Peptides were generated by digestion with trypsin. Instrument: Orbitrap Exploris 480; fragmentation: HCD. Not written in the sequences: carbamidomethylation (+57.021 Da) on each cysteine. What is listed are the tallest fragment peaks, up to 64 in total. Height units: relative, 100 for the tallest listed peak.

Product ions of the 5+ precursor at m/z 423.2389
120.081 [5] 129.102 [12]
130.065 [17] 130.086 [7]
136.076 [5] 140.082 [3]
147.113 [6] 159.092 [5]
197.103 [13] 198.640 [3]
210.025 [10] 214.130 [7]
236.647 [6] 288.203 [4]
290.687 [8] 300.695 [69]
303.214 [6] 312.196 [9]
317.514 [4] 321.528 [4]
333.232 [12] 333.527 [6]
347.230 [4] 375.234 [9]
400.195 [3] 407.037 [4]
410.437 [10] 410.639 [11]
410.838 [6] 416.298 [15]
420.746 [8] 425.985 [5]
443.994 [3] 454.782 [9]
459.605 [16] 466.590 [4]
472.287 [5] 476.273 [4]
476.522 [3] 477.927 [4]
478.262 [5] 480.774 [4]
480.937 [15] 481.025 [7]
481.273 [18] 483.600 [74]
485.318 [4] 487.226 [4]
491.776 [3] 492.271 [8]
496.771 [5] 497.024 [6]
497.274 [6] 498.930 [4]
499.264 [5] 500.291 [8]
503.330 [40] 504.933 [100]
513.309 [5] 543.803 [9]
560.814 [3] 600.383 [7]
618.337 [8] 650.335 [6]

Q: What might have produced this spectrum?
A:
1. GRPIRIM(ox)WSQRDPSLRK (confidence 0.99)

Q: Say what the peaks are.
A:
- 147.11: y1
- 303.21: y2
- 416.30: y3
- 503.33: y4
- 600.38: y5
- 300.70: y5 2+
- 500.29: y8 2+
- 543.80: y9 2+
- 214.13: b2
- 290.69: b5 2+
- 347.23: b6 2+
- 420.75: b7 2+
- 466.59: b11 3+
- 504.93: b12 3+
- 129.10: y1-H2O
- 130.09: y1-NH3
- 485.32: y4-H2O
- 491.78: y8-NH3 2+
- 197.10: b2-NH3
- 410.44: p-CH4SO 5+
- 400.20: int(QRD)
- 487.23: int(SQRD)
- 159.09: imm. W
- 410.64: p-CH4SO 5+ isotope
- 410.84: p-CH4SO 5+ 2nd isotope

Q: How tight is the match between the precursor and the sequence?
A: Calculated m/z 423.2380 implies an error of +2.2 ppm.

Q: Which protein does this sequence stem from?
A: Polyadenylate-binding protein (LOC113496349, A0A7E5VT50), residues 79 to 95.